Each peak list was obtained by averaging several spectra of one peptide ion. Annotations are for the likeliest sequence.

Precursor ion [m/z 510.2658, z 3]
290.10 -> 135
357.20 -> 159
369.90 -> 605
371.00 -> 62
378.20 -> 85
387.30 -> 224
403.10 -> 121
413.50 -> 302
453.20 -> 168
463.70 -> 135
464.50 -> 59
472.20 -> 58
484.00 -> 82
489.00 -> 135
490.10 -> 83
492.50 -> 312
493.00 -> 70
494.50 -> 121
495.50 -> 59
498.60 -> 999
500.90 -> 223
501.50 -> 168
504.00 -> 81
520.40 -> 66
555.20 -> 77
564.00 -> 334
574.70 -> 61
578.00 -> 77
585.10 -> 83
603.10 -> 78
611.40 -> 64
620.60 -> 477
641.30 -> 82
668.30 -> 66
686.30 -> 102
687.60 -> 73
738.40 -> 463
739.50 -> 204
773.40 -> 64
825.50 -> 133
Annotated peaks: y3 357.20, y5 641.30, y6 738.40, y6²⁺ 369.90, y7 825.50, y7²⁺ 413.50, y8²⁺ 463.70, y9²⁺ 520.40, y10²⁺ 564.00, y11²⁺ 620.60, b2 290.10, b3 403.10, b5 603.10, y11-H2O²⁺ 611.40, b4-H2O 472.20, b6-H2O 686.30, b7-H2O 773.40, b7-H2O²⁺ 387.30, y6 iso1 739.50
Assignment: C[Carbamidomethyl]EISLTSPFHPIK
Match confidence: 0.99
Mods: carbamidomethylation on C1; Elemental formula: C69H109N17O20S; Monoisotopic mass: 1527.7756 Da; Matched intensity: 55%; Protein match: Putative inorganic pyrophosphatase C3A12.02 (SPAC3A12.02, P87118); Species: Schizosaccharomyces pombe

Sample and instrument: Taxonomy: Schizosaccharomyces pombe. Fragmentation by CID. Low-resolution MS/MS; allow 0.5 m/z on fragment masses.